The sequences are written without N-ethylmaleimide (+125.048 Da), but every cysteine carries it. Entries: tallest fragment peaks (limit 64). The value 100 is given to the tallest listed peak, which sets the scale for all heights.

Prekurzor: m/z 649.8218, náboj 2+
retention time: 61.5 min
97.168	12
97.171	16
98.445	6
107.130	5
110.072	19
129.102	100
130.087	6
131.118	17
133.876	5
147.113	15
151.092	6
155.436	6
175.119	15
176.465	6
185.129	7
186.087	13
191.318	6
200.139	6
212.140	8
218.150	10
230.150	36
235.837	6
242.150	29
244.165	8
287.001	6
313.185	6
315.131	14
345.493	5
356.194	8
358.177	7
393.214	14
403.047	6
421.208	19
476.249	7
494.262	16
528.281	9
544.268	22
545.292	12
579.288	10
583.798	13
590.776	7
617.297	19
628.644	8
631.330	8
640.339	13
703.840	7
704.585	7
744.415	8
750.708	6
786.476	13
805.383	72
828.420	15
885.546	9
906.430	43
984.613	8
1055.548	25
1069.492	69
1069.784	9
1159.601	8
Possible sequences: {"TKYTPEEQFR": 0.99}
Formula: C58H87N15O19 | Calculated monoisotopic mass: 1297.6303 Da | Matched intensity: 33% | Cleavages seen: 5 of 9 | From protein: HECT-type E3 ubiquitin transferase (HUWE1, X2JF73) | Residues: 1178-1187 | Species: Drosophila melanogaster | Measured neutral mass: 1297.629 Da | Stretches of unproven order: T1-K2, P5-E6, E7-F9
Fragment matches: y1 at 175.119, b2-H2O at 212.140, b2 at 230.150, b3 at 393.214, b4-H2O at 476.249, b4 at 494.262, y4 at 579.288, y6 at 805.383, y7 at 906.430, y8 at 1069.492
Probable second peptide in the scan: NAEVVLKPTEAK (2+, m/z 649.87): y1 at 147.113, b2 at 186.087, y2 at 218.150, b3 at 315.131, y5 at 545.292, y7 at 786.476, y9 at 984.613

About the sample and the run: Biological source: Drosophila melanogaster. Experimental condition: strain: S2R+; material: cells; genotype: control knockdown (lacZ dsRNA). Peptides were produced with trypsin as the protease. Data were collected with HCD fragmentation on Q Exactive Plus.